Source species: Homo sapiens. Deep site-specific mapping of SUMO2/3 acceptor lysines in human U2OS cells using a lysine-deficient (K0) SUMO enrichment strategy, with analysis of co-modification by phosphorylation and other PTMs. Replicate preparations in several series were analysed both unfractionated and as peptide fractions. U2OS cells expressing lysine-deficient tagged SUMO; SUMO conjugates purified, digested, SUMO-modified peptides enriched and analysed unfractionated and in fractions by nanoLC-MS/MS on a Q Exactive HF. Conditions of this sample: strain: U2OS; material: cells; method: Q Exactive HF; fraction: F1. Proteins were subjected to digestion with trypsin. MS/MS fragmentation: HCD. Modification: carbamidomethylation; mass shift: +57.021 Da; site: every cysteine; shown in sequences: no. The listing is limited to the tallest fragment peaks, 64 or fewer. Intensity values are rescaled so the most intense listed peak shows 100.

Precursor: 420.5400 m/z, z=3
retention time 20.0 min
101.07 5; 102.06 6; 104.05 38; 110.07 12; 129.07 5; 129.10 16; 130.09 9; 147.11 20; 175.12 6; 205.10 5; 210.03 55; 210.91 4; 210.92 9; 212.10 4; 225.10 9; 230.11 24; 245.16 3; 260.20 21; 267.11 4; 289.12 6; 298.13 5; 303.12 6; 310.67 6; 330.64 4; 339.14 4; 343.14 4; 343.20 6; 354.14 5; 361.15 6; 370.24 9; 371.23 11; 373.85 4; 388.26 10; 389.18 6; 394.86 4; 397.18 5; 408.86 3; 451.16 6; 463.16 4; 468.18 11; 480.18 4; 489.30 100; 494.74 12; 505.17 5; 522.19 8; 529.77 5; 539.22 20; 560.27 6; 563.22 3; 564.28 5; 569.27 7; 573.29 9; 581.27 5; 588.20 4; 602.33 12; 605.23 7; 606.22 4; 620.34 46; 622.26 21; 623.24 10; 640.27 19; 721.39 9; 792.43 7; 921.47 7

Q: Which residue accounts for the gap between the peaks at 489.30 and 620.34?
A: Spacing 131.04 -> methionine (M), residue mass 131.04.

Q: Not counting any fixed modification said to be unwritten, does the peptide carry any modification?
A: The answer is no.

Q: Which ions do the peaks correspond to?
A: 101.07 (imm(Q)) | 102.06 (imm(E)) | 104.05 (imm(M)) | 110.07 (imm(H)) | 129.10 (y1-H2O) | 130.09 (y1-NH3) | 147.11 (y1) | 212.10 (int TQ-H2O) | 225.10 (int SH) | 230.11 (int TQ) | 245.16 (y4++) | 260.20 (y2) | 267.11 (int HE) | 310.67 (y5++) | 339.14 (b3) | 343.14 (int MTQ-H2O) | 343.20 (int TQI) | 354.14 (int SHE) | 361.15 (int MTQ) | 370.24 (y3-H2O) | 371.23 (y3-NH3) | 388.26 (y3) | 451.16 (b4-NH3) | 468.18 (b4) | 489.30 (y4) | 522.19 (b5-NH3) | 529.77 (y9++) | 539.22 (b5) | 564.28 (y10-H2O++) | 573.29 (y10++) | 602.33 (y5-H2O) | 620.34 (y5) | 622.26 (b6-H2O) | 623.24 (b6-NH3) | 640.27 (b6) | 721.39 (y6) | 792.43 (y7) | 921.47 (y8)

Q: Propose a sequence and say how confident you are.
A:
1. NSHEATMTQIK: 99%

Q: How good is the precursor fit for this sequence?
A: The mass error is +0.5 ppm, as the calculated m/z is 420.5398.